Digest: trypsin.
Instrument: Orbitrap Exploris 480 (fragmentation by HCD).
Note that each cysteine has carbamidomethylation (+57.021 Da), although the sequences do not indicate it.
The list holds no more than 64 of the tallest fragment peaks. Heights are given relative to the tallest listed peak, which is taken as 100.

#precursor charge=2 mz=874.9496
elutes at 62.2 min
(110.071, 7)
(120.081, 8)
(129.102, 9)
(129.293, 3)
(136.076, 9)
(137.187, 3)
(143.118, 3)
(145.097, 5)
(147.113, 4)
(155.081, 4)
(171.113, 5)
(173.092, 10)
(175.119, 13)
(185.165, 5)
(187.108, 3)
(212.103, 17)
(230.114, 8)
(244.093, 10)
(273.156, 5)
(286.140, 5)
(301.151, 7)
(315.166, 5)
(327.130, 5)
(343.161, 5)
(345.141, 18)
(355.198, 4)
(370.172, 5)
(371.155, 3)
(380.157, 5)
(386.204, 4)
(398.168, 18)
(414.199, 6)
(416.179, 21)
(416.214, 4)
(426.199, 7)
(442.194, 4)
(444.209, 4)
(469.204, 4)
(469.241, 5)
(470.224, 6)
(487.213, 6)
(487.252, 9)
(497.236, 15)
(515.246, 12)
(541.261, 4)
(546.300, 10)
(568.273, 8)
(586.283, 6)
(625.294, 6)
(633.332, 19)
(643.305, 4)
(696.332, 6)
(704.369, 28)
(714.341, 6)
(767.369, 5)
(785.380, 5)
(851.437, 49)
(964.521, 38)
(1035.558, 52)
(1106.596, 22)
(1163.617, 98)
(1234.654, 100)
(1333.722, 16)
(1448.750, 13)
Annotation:
120.081  imm(F)
143.118  VA-CO internal
145.097  a2
155.081  b2-H2O
171.113  VA internal
173.092  b2
175.119  y1
212.103  b3-H2O
230.114  b3
244.093  GAD internal
273.156  a4
286.140  ADV internal
301.151  b4
315.166  SNL internal
343.161  GADV internal
345.141  TGAD internal
398.168  b5-H2O
416.179  b5
487.252  a6
497.236  b6-H2O
515.246  b6
546.300  y5
568.273  b7-H2O
586.283  b7
625.294  b8-H2O
633.332  y6
643.305  b8
696.332  b9-H2O
704.369  y7
714.341  b9
767.369  b10-H2O
785.380  b10
851.437  y8
964.521  y9
1035.558  y10
1106.596  y11
1163.617  y12
1234.654  y13
1333.722  y14
1448.750  y15
Hits:
1) ATGADVAGAALFASGSNLR [99%]
Modifications: none | Molecular formula: C74H121N23O26 | Monoisotopic mass: 1747.8853 Da | Error: -0.4 ppm | Explained intensity: 85% | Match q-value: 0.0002 | Precursor neutral mass: 1747.885 Da